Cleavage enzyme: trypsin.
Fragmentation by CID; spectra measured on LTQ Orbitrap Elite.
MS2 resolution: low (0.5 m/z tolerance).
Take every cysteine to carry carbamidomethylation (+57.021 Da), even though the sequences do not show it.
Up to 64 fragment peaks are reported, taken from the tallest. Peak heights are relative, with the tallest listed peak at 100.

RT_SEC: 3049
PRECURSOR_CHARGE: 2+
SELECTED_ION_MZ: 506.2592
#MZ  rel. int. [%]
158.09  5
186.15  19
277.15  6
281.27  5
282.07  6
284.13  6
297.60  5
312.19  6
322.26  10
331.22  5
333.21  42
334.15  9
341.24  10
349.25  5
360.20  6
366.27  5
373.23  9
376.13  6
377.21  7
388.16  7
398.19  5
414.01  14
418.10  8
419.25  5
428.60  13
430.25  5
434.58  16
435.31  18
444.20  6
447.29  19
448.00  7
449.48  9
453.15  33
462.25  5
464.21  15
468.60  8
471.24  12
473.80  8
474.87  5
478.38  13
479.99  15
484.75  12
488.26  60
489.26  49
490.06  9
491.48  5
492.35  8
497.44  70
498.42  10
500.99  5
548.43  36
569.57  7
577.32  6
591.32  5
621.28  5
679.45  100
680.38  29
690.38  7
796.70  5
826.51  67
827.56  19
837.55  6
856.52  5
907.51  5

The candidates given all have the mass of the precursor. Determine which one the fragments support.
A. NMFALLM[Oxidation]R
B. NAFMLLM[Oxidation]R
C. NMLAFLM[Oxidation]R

Answer: B (NAFMLLM[Oxidation]R).

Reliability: secure
Ion assignments:
322.26 y2
435.31 y3
548.43 y4
679.45 y5
826.51 y6
414.01 y6 2+
449.48 y7 2+
186.15 b2
333.21 b3
464.21 b4
577.32 b5
690.38 b6
837.55 b7
447.29 b4-NH3
497.44 precursor-H2O 2+
680.38 y5 isotope
827.56 y6 isotope